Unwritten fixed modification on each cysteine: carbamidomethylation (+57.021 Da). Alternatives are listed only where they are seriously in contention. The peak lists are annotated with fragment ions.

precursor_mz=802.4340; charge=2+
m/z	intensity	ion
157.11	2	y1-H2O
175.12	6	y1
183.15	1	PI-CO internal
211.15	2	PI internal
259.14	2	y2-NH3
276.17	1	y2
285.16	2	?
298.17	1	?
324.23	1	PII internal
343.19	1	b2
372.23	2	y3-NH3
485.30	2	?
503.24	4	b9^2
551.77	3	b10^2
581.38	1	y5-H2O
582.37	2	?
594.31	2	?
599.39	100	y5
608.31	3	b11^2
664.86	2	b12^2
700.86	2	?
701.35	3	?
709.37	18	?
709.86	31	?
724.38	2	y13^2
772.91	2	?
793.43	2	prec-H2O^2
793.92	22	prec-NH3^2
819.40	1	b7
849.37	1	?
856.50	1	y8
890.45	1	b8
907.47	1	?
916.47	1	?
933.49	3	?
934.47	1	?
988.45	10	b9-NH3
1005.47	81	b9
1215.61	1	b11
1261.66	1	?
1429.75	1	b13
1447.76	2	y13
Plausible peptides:
1. RWGPNHAADPIITR (99%)
PTMs: none
Theoretical neutral mass: 1602.8379 Da
Mass error: +9.7 ppm
Cleavages seen: 10 of 13
Organism: Homo sapiens
Measured neutral mass: 1602.853 Da

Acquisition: Taxon: Homo sapiens. Ions fragmented via HCD.